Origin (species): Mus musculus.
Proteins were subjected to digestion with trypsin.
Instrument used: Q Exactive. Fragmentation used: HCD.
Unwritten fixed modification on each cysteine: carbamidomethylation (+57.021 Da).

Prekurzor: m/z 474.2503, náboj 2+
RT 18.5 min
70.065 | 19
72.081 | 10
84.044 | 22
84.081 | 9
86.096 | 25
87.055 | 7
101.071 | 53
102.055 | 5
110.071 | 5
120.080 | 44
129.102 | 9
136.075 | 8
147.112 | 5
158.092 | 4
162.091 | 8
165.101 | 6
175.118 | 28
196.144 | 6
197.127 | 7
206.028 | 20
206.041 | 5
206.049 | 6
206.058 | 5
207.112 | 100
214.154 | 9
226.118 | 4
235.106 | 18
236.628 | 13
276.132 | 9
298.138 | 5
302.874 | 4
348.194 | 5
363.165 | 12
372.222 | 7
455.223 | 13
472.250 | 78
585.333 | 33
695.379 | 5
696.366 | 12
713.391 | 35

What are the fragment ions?
y1 175.12, y4 472.25, y4 2+ 236.63, y5 585.33, y6 713.39, b2 235.11, b3 363.17, y1-NH3 158.09, y4-NH3 455.22, y6-H2O 695.38, y6-NH3 696.37, y6-H2O 2+ 348.19, a2 207.11, internal FQ 276.13, internal PAE 298.14, immonium P 70.07, immonium E-H2O 84.04, immonium L/I 86.10, immonium Q 101.07, immonium E 102.06, immonium F 120.08

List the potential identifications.
- SFQLPAER, confident

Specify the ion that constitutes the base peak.
The peak at m/z 207.112 is the ion a2, which here means the first 2 residues (SF), charge 1+, minus CO.

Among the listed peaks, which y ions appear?
y1, y4, y5 and y6.

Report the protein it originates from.
Nidogen-1 (Nid1, P10493), residues 350 to 357.

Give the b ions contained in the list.
b2 and b3.